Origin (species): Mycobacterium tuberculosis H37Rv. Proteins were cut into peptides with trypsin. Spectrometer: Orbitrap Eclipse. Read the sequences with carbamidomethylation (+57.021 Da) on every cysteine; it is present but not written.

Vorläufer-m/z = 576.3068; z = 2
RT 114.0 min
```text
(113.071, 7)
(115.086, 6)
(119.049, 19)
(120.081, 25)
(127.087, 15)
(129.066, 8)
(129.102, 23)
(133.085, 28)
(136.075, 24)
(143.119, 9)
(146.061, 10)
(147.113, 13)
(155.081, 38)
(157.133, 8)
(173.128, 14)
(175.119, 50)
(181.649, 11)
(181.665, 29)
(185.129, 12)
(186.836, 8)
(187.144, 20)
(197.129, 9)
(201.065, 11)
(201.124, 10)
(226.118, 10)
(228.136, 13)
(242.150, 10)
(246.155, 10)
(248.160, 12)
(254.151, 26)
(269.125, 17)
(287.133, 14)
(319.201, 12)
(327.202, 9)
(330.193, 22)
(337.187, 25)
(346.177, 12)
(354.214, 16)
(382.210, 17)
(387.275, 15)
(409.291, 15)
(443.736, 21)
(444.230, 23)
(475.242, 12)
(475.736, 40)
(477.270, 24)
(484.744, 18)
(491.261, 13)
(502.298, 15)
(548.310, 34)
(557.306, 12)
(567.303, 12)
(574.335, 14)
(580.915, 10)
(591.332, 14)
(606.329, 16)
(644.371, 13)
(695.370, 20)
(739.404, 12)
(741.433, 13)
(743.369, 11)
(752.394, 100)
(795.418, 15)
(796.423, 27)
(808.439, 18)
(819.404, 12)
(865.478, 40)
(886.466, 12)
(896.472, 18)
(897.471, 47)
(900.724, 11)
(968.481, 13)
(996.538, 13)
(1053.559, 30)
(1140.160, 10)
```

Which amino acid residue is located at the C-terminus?
Residue: lysine (K).

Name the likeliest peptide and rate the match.
- GAGTLGFAGTATK	very high

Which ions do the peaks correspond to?
y(8)+ at 752.39, y(9)+ at 865.48, y(6)+ at 548.31, imm(F) at 120.08, y(5)+ at 477.27, y(1)-H2O+ at 129.10, y(7)+ at 695.37, b(4)-H2O+ at 269.13, b(5)-H2O+ at 382.21, b(4)+ at 287.13, y(1)+ at 147.11, y(3)+ at 319.20, y(2)+ at 248.16, precursor-H2O++ at 567.30, b(2)+ at 129.07

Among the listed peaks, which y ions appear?
y1, y2, y3, y5, y6, y7, y8 and y9.